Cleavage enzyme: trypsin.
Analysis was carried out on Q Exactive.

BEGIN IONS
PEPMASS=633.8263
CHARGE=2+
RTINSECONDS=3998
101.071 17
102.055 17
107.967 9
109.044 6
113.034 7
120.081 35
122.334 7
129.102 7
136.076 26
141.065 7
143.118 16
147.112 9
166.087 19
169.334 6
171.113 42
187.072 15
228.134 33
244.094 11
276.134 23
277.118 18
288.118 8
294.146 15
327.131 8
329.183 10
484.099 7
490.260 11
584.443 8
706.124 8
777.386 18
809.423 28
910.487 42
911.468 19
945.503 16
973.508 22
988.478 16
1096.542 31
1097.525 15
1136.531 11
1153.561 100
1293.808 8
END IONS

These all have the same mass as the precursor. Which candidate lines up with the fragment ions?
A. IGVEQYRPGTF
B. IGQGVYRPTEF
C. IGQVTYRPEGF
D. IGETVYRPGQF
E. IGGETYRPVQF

Answer: E
The matched b and y ions number 4 for A, 5 for B, 4 for C, 6 for D and 11 for E.

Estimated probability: 99%
Assignments: 166.087: y1+, 294.146: y2+, 490.260: y4+, 809.423: y6+, 910.487: y7+, 1096.542: y9+, 1153.561: y10+, 171.113: b2+, 228.134: b3+, 777.386: b7+, 973.508: b9+, 276.134: y2-H2O+, 277.118: y2-NH3+, 1136.531: y10-NH3+, 143.118: a2+, 187.072: internal GE, 244.094: internal GGE, 288.118: internal GET, 101.071: Imm-Q, 102.055: Imm-E, 120.081: Imm-F, 136.076: Imm-Y